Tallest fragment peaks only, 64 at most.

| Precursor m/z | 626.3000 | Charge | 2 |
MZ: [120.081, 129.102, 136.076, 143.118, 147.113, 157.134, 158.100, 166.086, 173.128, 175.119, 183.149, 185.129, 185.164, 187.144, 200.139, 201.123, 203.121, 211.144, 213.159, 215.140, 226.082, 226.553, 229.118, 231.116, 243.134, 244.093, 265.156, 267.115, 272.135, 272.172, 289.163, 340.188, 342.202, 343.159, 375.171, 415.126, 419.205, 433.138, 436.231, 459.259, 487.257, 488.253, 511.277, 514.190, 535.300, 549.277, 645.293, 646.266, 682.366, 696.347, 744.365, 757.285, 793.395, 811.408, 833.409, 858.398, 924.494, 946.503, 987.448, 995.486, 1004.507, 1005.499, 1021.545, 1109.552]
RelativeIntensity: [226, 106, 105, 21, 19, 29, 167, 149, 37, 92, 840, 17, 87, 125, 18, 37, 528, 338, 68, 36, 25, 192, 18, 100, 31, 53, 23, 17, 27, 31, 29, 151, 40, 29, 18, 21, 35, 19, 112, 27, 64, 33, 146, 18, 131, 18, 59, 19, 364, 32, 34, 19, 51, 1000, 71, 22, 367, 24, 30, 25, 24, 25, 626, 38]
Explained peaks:
166.09 → y1 +F
265.16 → y2 +V
213.16 → b2 +IV
342.20 → b3 +E
645.29 → b6 +MGD
744.37 → b7 +V
858.40 → b8 +N
987.45 → b9 +E
185.16 → a2
120.08 → Imm-F
Peptide call: IVEMGDVNEVF, 90%
Modifications: none
Precursor error: +0.1 ppm
Share of listed intensity explained: 10%
Taxon: Fervidobacterium pennivorans
Observed mass: 1250.585 Da
Specificity: one end was not made by the enzyme

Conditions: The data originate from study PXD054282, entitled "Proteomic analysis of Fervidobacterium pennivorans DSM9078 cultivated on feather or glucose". Origin (species): Fervidobacterium pennivorans DSM 9078. Proteolysis: trypsin. Acquisition instrument: Orbitrap Exploris 480.